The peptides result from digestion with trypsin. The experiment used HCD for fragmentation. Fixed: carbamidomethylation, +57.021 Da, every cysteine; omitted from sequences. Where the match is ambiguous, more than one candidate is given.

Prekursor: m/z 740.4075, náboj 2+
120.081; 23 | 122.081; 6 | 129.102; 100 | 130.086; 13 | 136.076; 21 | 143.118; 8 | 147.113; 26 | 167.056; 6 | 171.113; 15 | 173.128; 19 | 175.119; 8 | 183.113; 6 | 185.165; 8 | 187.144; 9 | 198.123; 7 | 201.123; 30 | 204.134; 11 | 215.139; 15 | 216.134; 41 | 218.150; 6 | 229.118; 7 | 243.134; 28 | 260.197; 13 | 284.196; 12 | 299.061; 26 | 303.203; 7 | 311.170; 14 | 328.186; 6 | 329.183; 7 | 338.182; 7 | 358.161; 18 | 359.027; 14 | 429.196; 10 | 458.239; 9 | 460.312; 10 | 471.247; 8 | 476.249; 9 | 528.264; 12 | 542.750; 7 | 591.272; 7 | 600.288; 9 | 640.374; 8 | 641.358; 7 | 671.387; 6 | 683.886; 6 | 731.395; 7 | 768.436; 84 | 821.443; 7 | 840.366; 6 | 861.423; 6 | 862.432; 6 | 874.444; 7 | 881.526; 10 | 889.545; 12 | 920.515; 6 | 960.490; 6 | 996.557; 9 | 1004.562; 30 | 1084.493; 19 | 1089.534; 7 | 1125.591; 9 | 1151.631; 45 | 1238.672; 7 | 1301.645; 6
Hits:
1) [+42.0106]-ASKFDSTQLSLLK (0.99)
Calculated monoisotopic mass: 1478.7981 Da; Error: +1.6 ppm; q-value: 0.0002; Stretches of unproven order: S6-L9, S10-L11
Labelled peaks:
mz,ion
120.081,immonium F
129.102,y1-H2O
130.086,y1-NH3
147.113,y1
260.197,y2
311.170,b3-H2O
329.183,b3
458.239,b4-H2O
460.312,y4
476.249,b4
591.272,b5
640.374,y11^2
683.886,y12^2
731.395,parent-H2O^2
889.545,y8
1004.562,y9
1089.534,b10-H2O
1151.631,y10